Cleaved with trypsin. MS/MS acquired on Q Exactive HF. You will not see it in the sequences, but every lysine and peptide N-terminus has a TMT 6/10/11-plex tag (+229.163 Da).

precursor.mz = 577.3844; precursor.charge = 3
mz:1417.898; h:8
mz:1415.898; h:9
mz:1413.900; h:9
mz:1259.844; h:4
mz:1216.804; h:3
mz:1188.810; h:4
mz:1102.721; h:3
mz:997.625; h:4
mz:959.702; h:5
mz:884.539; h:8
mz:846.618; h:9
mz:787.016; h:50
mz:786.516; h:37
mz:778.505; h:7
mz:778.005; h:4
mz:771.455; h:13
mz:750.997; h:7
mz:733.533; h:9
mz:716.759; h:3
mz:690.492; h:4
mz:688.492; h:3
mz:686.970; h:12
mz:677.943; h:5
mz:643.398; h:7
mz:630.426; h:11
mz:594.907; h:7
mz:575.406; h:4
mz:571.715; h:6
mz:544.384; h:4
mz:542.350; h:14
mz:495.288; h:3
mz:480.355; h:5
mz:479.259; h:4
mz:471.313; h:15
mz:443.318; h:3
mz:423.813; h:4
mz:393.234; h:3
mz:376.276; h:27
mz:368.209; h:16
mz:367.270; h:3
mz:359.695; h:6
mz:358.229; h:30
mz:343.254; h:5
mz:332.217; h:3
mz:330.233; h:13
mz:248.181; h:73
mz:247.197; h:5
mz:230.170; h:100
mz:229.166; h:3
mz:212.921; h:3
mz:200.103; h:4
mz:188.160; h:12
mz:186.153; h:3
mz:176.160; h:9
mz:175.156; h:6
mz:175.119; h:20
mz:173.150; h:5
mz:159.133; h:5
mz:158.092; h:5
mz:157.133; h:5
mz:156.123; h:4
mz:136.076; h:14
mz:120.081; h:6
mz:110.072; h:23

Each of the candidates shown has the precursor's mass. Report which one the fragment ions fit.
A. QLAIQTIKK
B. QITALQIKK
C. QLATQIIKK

QLATQIIKK, choice C.

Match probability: 99%
What each peak is: 230.170: whole tag | 330.233: a1+ | 358.229: b1+ | 367.270: y2++ | 376.276: y1+ | 423.813: y3++ | 443.318: a2+ | 471.313: b2+ | 480.355: y4++ | 542.350: b3+ | 544.384: y5++ | 571.715: precursor-NH3+++ | 594.907: y6++ | 630.426: y7++ | 643.398: b4+ | 677.943: b8++ | 686.970: y8++ | 733.533: y2+ | 771.455: b5+ | 846.618: y3+ | 884.539: b6+ | 959.702: y4+ | 997.625: b7+ | 1188.810: y6+ | 1259.844: y7+